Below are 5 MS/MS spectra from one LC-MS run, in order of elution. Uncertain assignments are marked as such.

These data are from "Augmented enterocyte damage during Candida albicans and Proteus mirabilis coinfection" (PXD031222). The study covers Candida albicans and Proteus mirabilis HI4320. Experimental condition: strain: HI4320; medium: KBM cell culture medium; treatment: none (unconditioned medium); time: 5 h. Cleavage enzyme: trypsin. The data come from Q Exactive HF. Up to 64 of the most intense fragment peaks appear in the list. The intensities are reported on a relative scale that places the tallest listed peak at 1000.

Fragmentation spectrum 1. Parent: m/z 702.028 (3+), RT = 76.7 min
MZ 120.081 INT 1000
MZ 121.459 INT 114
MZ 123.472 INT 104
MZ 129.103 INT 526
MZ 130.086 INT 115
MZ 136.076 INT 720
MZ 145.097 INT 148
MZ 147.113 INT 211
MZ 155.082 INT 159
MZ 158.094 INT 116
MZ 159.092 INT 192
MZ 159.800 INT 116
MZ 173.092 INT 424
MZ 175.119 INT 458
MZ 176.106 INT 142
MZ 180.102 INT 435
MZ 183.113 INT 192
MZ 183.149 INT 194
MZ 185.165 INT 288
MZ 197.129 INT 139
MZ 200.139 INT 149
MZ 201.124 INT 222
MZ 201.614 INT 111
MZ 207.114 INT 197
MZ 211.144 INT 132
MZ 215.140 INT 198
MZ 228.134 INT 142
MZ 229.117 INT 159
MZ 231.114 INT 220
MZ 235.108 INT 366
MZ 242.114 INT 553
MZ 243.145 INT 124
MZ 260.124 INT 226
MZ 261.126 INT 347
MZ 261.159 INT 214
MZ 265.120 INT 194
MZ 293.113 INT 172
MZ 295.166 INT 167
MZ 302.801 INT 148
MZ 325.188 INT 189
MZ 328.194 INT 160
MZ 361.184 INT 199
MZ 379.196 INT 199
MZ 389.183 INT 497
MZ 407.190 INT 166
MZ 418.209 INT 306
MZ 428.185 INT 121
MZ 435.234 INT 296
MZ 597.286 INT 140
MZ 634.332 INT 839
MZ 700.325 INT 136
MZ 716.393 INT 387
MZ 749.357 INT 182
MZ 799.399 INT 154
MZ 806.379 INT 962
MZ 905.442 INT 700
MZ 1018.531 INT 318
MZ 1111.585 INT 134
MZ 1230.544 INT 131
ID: IM[+15.9949]NKPLNMQLVGDAQPYR [favoured, 70%]; alternatively IMNKPLNM[+15.9949]QLVGDAQPYR [outside chance, 20%]
Neutral mass: 2103.062 Da
Labelled peaks, taking the likeliest candidate:
MZ 120.081 INT 1000 "n/a"
MZ 121.459 INT 114 "n/a"
MZ 123.472 INT 104 "n/a"
MZ 129.103 INT 526 "n/a"
MZ 130.086 INT 115 "n/a"
MZ 136.076 INT 720 "immonium Y"
MZ 145.097 INT 148 "n/a"
MZ 147.113 INT 211 "n/a"
MZ 155.082 INT 159 "n/a"
MZ 158.094 INT 116 "y1-17"
MZ 159.092 INT 192 "n/a"
MZ 159.800 INT 116 "n/a"
MZ 173.092 INT 424 "n/a"
MZ 175.119 INT 458 "y1"
MZ 176.106 INT 142 "n/a"
MZ 180.102 INT 435 "n/a"
MZ 183.113 INT 192 "n/a"
MZ 183.149 INT 194 "n/a"
MZ 185.165 INT 288 "n/a"
MZ 197.129 INT 139 "b2-64"
MZ 200.139 INT 149 "n/a"
MZ 201.124 INT 222 "n/a"
MZ 201.614 INT 111 "n/a"
MZ 207.114 INT 197 "n/a"
MZ 211.144 INT 132 "n/a"
MZ 215.140 INT 198 "n/a"
MZ 228.134 INT 142 "n/a"
MZ 229.117 INT 159 "n/a"
MZ 231.114 INT 220 "n/a"
MZ 235.108 INT 366 "n/a"
MZ 242.114 INT 553 "n/a"
MZ 243.145 INT 124 "n/a"
MZ 260.124 INT 226 "n/a"
MZ 261.126 INT 347 "b2"
MZ 261.159 INT 214 "n/a"
MZ 265.120 INT 194 "n/a"
MZ 293.113 INT 172 "n/a"
MZ 295.166 INT 167 "n/a"
MZ 302.801 INT 148 "n/a"
MZ 325.188 INT 189 "int(PLN)"
MZ 328.194 INT 160 "n/a"
MZ 361.184 INT 199 "n/a"
MZ 379.196 INT 199 "n/a"
MZ 389.183 INT 497 "int(QPY)"
MZ 407.190 INT 166 "n/a"
MZ 418.209 INT 306 "y3-17"
MZ 428.185 INT 121 "n/a"
MZ 435.234 INT 296 "y3"
MZ 597.286 INT 140 "n/a"
MZ 634.332 INT 839 "y5"
MZ 700.325 INT 136 "n/a"
MZ 716.393 INT 387 "n/a"
MZ 749.357 INT 182 "y6"
MZ 799.399 INT 154 "n/a"
MZ 806.379 INT 962 "y7"
MZ 905.442 INT 700 "y8"
MZ 1018.531 INT 318 "y9"
MZ 1111.585 INT 134 "n/a"
MZ 1230.544 INT 131 "n/a"

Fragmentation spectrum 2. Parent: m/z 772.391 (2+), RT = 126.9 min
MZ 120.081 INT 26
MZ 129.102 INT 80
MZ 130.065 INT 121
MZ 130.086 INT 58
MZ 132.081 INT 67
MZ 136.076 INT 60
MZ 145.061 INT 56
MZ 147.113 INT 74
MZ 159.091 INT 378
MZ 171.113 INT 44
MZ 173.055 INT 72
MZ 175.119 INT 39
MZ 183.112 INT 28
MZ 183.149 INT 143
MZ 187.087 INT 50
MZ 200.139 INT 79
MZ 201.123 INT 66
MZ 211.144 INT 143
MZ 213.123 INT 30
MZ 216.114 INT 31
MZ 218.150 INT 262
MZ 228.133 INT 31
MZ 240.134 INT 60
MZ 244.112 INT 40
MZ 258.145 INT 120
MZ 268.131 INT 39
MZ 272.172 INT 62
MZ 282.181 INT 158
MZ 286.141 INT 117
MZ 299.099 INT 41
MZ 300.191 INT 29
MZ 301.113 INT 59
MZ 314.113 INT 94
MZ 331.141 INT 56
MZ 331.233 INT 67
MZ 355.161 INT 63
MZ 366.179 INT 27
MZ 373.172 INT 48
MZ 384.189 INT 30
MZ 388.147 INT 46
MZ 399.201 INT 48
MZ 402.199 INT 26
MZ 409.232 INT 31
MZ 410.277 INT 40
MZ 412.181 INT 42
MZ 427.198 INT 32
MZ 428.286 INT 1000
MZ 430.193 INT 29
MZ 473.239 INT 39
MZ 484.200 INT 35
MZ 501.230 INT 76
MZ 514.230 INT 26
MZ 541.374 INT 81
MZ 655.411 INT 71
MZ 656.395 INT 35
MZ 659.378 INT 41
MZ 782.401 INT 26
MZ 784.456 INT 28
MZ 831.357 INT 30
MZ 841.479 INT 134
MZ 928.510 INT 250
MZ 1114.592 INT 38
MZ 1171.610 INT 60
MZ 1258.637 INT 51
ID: DGLSGWSGENLPLAK [secure, 99%]
Calculated monoisotopic mass: 1542.7678 Da; Intensity explained: 77%; Neutral mass: 1542.767 Da
Labelled peaks:
MZ 120.081 INT 26 "n/a"
MZ 129.102 INT 80 "y1-18"
MZ 130.065 INT 121 "n/a"
MZ 130.086 INT 58 "y1-17"
MZ 132.081 INT 67 "n/a"
MZ 136.076 INT 60 "n/a"
MZ 145.061 INT 56 "a2"
MZ 147.113 INT 74 "y1"
MZ 159.091 INT 378 "immonium W"
MZ 171.113 INT 44 "int(GL)"
MZ 173.055 INT 72 "b2"
MZ 175.119 INT 39 "n/a"
MZ 183.112 INT 28 "n/a"
MZ 183.149 INT 143 "int(LP-28)"
MZ 187.087 INT 50 "n/a"
MZ 200.139 INT 79 "y2-18"
MZ 201.123 INT 66 "y2-17"
MZ 211.144 INT 143 "int(LP)"
MZ 213.123 INT 30 "n/a"
MZ 216.114 INT 31 "n/a"
MZ 218.150 INT 262 "y2"
MZ 228.133 INT 31 "int(NL)"
MZ 240.134 INT 60 "n/a"
MZ 244.112 INT 40 "n/a"
MZ 258.145 INT 120 "a3"
MZ 268.131 INT 39 "b3-18"
MZ 272.172 INT 62 "n/a"
MZ 282.181 INT 158 "int(PLA)"
MZ 286.141 INT 117 "b3"
MZ 299.099 INT 41 "n/a"
MZ 300.191 INT 29 "n/a"
MZ 301.113 INT 59 "int(GEN)"
MZ 314.113 INT 94 "n/a"
MZ 331.141 INT 56 "int(SGW)"
MZ 331.233 INT 67 "y3"
MZ 355.161 INT 63 "b4-18"
MZ 366.179 INT 27 "n/a"
MZ 373.172 INT 48 "b4"
MZ 384.189 INT 30 "n/a"
MZ 388.147 INT 46 "int(SGEN)"
MZ 399.201 INT 48 "n/a"
MZ 402.199 INT 26 "a5"
MZ 409.232 INT 31 "n/a"
MZ 410.277 INT 40 "y4-18"
MZ 412.181 INT 42 "b5-18"
MZ 427.198 INT 32 "n/a"
MZ 428.286 INT 1000 "y4"
MZ 430.193 INT 29 "b5"
MZ 473.239 INT 39 "n/a"
MZ 484.200 INT 35 "n/a"
MZ 501.230 INT 76 "n/a"
MZ 514.230 INT 26 "n/a"
MZ 541.374 INT 81 "y5"
MZ 655.411 INT 71 "y6"
MZ 656.395 INT 35 "n/a"
MZ 659.378 INT 41 "n/a"
MZ 782.401 INT 26 "n/a"
MZ 784.456 INT 28 "y7"
MZ 831.357 INT 30 "n/a"
MZ 841.479 INT 134 "y8"
MZ 928.510 INT 250 "y9"
MZ 1114.592 INT 38 "y10"
MZ 1171.610 INT 60 "y11"
MZ 1258.637 INT 51 "y12"

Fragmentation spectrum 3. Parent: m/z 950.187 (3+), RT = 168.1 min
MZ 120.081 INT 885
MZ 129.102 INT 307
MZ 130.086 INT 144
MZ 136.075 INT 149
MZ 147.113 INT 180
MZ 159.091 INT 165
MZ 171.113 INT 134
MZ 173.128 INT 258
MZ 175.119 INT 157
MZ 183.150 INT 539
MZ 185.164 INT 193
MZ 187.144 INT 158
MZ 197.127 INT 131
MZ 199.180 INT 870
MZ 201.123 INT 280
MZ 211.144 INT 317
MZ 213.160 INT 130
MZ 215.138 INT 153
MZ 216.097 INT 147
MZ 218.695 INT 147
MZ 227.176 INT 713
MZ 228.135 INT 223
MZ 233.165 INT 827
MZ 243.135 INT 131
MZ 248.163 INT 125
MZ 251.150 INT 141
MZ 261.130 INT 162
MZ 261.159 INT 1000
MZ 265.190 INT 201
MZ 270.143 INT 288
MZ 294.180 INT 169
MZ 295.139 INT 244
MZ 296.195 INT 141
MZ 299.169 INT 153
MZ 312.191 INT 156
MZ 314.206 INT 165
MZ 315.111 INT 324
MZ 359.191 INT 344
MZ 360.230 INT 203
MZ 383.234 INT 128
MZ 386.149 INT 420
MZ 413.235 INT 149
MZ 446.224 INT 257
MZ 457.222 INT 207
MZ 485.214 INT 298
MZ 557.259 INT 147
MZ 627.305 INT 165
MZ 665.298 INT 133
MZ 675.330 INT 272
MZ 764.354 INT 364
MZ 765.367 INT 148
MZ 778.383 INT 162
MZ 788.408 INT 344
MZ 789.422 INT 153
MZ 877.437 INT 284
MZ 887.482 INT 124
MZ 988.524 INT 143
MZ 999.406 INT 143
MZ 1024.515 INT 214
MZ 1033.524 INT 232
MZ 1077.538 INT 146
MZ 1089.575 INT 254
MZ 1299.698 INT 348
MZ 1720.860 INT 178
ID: IFVIDNANHLLGELPLTTVLTQSPDK [probable, 90%]
Calculated monoisotopic mass: 2847.5382 Da; Intensity explained: 41%; Neutral mass: 2847.539 Da
Labelled peaks:
MZ 120.081 INT 885 "immonium F"
MZ 129.102 INT 307 "y1-18"
MZ 130.086 INT 144 "y1-17"
MZ 136.075 INT 149 "n/a"
MZ 147.113 INT 180 "y1"
MZ 159.091 INT 165 "n/a"
MZ 171.113 INT 134 "n/a"
MZ 173.128 INT 258 "n/a"
MZ 175.119 INT 157 "n/a"
MZ 183.150 INT 539 "n/a"
MZ 185.164 INT 193 "n/a"
MZ 187.144 INT 158 "n/a"
MZ 197.127 INT 131 "n/a"
MZ 199.180 INT 870 "n/a"
MZ 201.123 INT 280 "n/a"
MZ 211.144 INT 317 "n/a"
MZ 213.160 INT 130 "n/a"
MZ 215.138 INT 153 "n/a"
MZ 216.097 INT 147 "n/a"
MZ 218.695 INT 147 "n/a"
MZ 227.176 INT 713 "n/a"
MZ 228.135 INT 223 "n/a"
MZ 233.165 INT 827 "a2"
MZ 243.135 INT 131 "n/a"
MZ 248.163 INT 125 "n/a"
MZ 251.150 INT 141 "n/a"
MZ 261.130 INT 162 "n/a"
MZ 261.159 INT 1000 "b2"
MZ 265.190 INT 201 "n/a"
MZ 270.143 INT 288 "n/a"
MZ 294.180 INT 169 "int(PLT-18)"
MZ 295.139 INT 244 "n/a"
MZ 296.195 INT 141 "int(TVL-18)"
MZ 299.169 INT 153 "n/a"
MZ 312.191 INT 156 "int(PLT)"
MZ 314.206 INT 165 "int(TVL)"
MZ 315.111 INT 324 "n/a"
MZ 359.191 INT 344 "y3"
MZ 360.230 INT 203 "b3"
MZ 383.234 INT 128 "n/a"
MZ 386.149 INT 420 "n/a"
MZ 413.235 INT 149 "int(LLGE)"
MZ 446.224 INT 257 "y4"
MZ 457.222 INT 207 "n/a"
MZ 485.214 INT 298 "n/a"
MZ 557.259 INT 147 "y5-17"
MZ 627.305 INT 165 "n/a"
MZ 665.298 INT 133 "n/a"
MZ 675.330 INT 272 "y6"
MZ 764.354 INT 364 "n/a"
MZ 765.367 INT 148 "n/a"
MZ 778.383 INT 162 "n/a"
MZ 788.408 INT 344 "y7"
MZ 789.422 INT 153 "n/a"
MZ 877.437 INT 284 "n/a"
MZ 887.482 INT 124 "y8"
MZ 988.524 INT 143 "y9"
MZ 999.406 INT 143 "n/a"
MZ 1024.515 INT 214 "b9"
MZ 1033.524 INT 232 "n/a"
MZ 1077.538 INT 146 "n/a"
MZ 1089.575 INT 254 "y10"
MZ 1299.698 INT 348 "y12"
MZ 1720.860 INT 178 "n/a"

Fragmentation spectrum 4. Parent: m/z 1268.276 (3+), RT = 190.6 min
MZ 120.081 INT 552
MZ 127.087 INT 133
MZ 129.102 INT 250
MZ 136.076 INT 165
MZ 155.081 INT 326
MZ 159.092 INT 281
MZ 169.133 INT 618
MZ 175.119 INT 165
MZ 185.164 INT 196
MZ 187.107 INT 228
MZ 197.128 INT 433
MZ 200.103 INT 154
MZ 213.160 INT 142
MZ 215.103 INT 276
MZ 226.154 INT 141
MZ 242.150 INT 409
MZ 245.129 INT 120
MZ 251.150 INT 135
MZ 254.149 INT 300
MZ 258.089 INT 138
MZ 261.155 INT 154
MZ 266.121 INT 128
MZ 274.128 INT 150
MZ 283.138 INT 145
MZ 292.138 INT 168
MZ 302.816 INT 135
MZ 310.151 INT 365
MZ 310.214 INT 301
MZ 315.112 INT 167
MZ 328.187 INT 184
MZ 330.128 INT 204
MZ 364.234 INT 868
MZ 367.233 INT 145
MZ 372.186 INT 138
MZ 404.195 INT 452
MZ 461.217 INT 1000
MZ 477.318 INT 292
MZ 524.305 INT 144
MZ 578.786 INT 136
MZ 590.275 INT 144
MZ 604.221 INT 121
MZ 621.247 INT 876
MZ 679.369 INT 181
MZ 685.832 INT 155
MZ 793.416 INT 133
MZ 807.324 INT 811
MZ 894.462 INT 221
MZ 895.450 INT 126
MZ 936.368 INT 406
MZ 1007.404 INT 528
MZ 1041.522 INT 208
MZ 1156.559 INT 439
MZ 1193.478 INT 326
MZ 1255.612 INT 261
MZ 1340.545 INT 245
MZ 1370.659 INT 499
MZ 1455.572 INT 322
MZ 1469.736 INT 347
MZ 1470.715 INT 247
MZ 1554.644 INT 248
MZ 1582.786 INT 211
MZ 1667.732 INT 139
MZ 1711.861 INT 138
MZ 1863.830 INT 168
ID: ILHLSDNTFDVDVLQATGPVLVDFWAEWC[+57.0215]GPC[+57.0215]K [secure, 99%]
Calculated monoisotopic mass: 3801.8171 Da; Intensity explained: 85%; Neutral mass: 3801.806 Da
Labelled peaks:
MZ 120.081 INT 552 "immonium F"
MZ 127.087 INT 133 "int(GP-28)"
MZ 129.102 INT 250 "y1-18"
MZ 136.076 INT 165 "n/a"
MZ 155.081 INT 326 "int(GP)"
MZ 159.092 INT 281 "immonium W"
MZ 169.133 INT 618 "int(PV-28)"
MZ 175.119 INT 165 "n/a"
MZ 185.164 INT 196 "int(VL-28)"
MZ 187.107 INT 228 "int(DV-28)"
MZ 197.128 INT 433 "int(PV)"
MZ 200.103 INT 154 "int(QA)"
MZ 213.160 INT 142 "int(VL)"
MZ 215.103 INT 276 "int(DV)"
MZ 226.154 INT 141 "n/a"
MZ 242.150 INT 409 "int(LQ)"
MZ 245.129 INT 120 "n/a"
MZ 251.150 INT 135 "int(LH)"
MZ 254.149 INT 300 "int(GPV)"
MZ 258.089 INT 138 "int(PC[+57.0215])"
MZ 261.155 INT 154 "n/a"
MZ 266.121 INT 128 "n/a"
MZ 274.128 INT 150 "n/a"
MZ 283.138 INT 145 "n/a"
MZ 292.138 INT 168 "n/a"
MZ 302.816 INT 135 "n/a"
MZ 310.151 INT 365 "n/a"
MZ 310.214 INT 301 "int(PVL)"
MZ 315.112 INT 167 "int(C[+57.0215]GP)"
MZ 328.187 INT 184 "int(DVL)"
MZ 330.128 INT 204 "int(DVD)"
MZ 364.234 INT 868 "b3"
MZ 367.233 INT 145 "int(GPVL)"
MZ 372.186 INT 138 "n/a"
MZ 404.195 INT 452 "y3"
MZ 461.217 INT 1000 "y4"
MZ 477.318 INT 292 "b4"
MZ 524.305 INT 144 "int(PVLVD)"
MZ 578.786 INT 136 "b10^2"
MZ 590.275 INT 144 "n/a"
MZ 604.221 INT 121 "y5-17"
MZ 621.247 INT 876 "y5"
MZ 679.369 INT 181 "b6"
MZ 685.832 INT 155 "b12^2"
MZ 793.416 INT 133 "b7"
MZ 807.324 INT 811 "y6"
MZ 894.462 INT 221 "b8"
MZ 895.450 INT 126 "n/a"
MZ 936.368 INT 406 "y7"
MZ 1007.404 INT 528 "y8"
MZ 1041.522 INT 208 "b9"
MZ 1156.559 INT 439 "b10"
MZ 1193.478 INT 326 "y9"
MZ 1255.612 INT 261 "b11"
MZ 1340.545 INT 245 "y10"
MZ 1370.659 INT 499 "b12"
MZ 1455.572 INT 322 "y11"
MZ 1469.736 INT 347 "b13"
MZ 1470.715 INT 247 "n/a"
MZ 1554.644 INT 248 "y12"
MZ 1582.786 INT 211 "b14"
MZ 1667.732 INT 139 "y13"
MZ 1711.861 INT 138 "n/a"
MZ 1863.830 INT 168 "y15"

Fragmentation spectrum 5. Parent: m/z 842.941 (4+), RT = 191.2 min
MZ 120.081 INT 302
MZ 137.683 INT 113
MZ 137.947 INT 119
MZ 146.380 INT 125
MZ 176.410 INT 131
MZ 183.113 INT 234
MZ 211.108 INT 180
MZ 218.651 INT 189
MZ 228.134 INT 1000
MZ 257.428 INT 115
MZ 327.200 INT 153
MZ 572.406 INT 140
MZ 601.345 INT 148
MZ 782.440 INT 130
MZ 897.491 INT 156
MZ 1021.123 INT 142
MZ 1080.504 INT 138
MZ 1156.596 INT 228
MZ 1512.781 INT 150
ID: LNVPMLSAAMDTVTEASLAIALAQEGGIGFIHK [uncertain, 60%]; alternatively anything else [uncertain, 40%]
Neutral mass: 3367.735 Da
Labelled peaks:
MZ 120.081 INT 302 "immonium F"
MZ 137.683 INT 113 "n/a"
MZ 137.947 INT 119 "n/a"
MZ 146.380 INT 125 "n/a"
MZ 176.410 INT 131 "n/a"
MZ 183.113 INT 234 "n/a"
MZ 211.108 INT 180 "b2-17"
MZ 218.651 INT 189 "n/a"
MZ 228.134 INT 1000 "b2"
MZ 257.428 INT 115 "n/a"
MZ 327.200 INT 153 "b3"
MZ 572.406 INT 140 "n/a"
MZ 601.345 INT 148 "y5"
MZ 782.440 INT 130 "n/a"
MZ 897.491 INT 156 "b9"
MZ 1021.123 INT 142 "n/a"
MZ 1080.504 INT 138 "n/a"
MZ 1156.596 INT 228 "y11"
MZ 1512.781 INT 150 "y30-18^2"